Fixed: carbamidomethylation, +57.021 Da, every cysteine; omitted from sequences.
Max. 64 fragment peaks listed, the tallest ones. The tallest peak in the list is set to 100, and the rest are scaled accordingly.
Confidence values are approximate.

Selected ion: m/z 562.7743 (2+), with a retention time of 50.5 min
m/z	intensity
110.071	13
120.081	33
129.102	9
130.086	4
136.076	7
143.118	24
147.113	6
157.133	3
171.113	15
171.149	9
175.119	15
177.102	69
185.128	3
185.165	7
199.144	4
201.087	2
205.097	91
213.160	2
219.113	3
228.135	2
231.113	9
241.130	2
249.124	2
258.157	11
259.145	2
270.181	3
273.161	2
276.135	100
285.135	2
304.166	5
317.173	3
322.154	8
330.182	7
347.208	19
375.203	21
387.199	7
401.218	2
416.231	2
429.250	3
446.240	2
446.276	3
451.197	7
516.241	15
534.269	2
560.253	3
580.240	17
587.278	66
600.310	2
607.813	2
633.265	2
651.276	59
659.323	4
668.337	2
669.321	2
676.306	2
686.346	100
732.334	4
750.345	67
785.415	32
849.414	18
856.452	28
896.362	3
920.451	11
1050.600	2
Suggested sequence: GFAVVAEEM[Oxidation]R (99%)
Modified residues: oxidation on M9
Chemical formula: C48H77N13O16S
Monoisotopic mass: 1123.5332 Da
Error: +0.8 ppm
Backbone bonds with an ion: 8 of 9
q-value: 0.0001
Protein match: Chemotaxis protein (GQ588_03170, A0A857DFY5)
Residues: 204-213
Species: Dehalobacter restrictus
Assignments: y1 at 175.119 | y2 at 322.154 | y3 at 451.197 | y4 at 580.240 | y5 at 651.276 | y6 at 750.345 | y7 at 849.414 | y8 at 920.451 | b2 at 205.097 | b3 at 276.135 | b4 at 375.203 | y2-64 at 258.157 | y3-64 at 387.199 | y4-64 at 516.241 | y5-64 at 587.278 | y5-18 at 633.265 | y6-64 at 686.346 | y6-18 at 732.334 | y7-64 at 785.415 | y8-64 at 856.452 | a2 at 177.102 | a4 at 347.208 | int(AV-28) at 143.118 | int(AV) at 171.113 | int(VV-28) at 171.149 | int(VV) at 199.144 | int(AE) at 201.087 | int(FA) at 219.113 | int(AVV) at 270.181 | immonium F at 120.081

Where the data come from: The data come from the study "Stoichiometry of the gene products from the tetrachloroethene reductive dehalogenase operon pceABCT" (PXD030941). Taxonomy: Dehalobacter restrictus. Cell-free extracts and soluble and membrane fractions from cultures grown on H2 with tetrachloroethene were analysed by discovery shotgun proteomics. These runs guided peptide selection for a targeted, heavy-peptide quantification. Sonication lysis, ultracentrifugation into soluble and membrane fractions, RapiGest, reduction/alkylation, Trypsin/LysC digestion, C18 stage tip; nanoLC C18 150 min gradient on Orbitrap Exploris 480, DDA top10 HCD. Enzyme: trypsin. For these measurements the instrument was Orbitrap Exploris 480 and fragmentation was done by HCD.